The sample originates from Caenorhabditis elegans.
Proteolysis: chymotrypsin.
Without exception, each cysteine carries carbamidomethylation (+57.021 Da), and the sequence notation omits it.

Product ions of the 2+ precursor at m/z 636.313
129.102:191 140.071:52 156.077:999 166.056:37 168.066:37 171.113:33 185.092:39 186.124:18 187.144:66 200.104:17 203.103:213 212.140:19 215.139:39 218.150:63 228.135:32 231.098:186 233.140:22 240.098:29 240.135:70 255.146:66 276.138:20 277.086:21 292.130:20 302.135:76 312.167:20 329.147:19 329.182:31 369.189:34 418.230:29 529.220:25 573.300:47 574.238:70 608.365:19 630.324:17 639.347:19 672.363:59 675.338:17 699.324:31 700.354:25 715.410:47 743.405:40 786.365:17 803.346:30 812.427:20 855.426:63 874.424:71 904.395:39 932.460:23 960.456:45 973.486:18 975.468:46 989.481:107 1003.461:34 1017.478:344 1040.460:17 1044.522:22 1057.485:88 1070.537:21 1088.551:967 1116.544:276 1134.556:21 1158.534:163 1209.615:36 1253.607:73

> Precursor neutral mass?
Neutral mass = 2 × (m/z − 1.00728) = 1270.611 Da.

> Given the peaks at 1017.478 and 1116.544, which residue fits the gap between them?
A difference of 99.066 is observed; it matches valine (V), residue mass 99.068.

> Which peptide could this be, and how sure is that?
ITSDRGLCGGVH - near certain, 99%

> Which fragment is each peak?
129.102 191 ?
140.071 52 ?
156.077 999 y1
166.056 37 ?
168.066 37 ?
171.113 33 int(GL)
185.092 39 ?
186.124 18 ?
187.144 66 a2
200.104 17 ?
203.103 213 ?
212.140 19 ?
215.139 39 b2
218.150 63 ?
228.135 32 ?
231.098 186 ?
233.140 22 ?
240.098 29 ?
240.135 70 ?
255.146 66 y2
276.138 20 ?
277.086 21 ?
292.130 20 ?
302.135 76 ?
312.167 20 y3
329.147 19 ?
329.182 31 ?
369.189 34 y4
418.230 29 ?
529.220 25 y5
573.300 47 b5
574.238 70 ?
608.365 19 ?
630.324 17 b6
639.347 19 ?
672.363 59 ?
675.338 17 ?
699.324 31 y7
700.354 25 ?
715.410 47 a7
743.405 40 b7
786.365 17 ?
803.346 30 ?
812.427 20 ?
855.426 63 y8
874.424 71 ?
904.395 39 ?
932.460 23 a9
960.456 45 b9
973.486 18 ?
975.468 46 ?
989.481 107 a10
1003.461 34 ?
1017.478 344 b10
1040.460 17 y10-17
1044.522 22 ?
1057.485 88 y10
1070.537 21 ?
1088.551 967 a11
1116.544 276 b11
1134.556 21 ?
1158.534 163 y11
1209.615 36 ?
1253.607 73 ?

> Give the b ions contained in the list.
b2, b5, b6, b7, b9, b10 and b11.

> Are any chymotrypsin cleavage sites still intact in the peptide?
1 in total, after L7.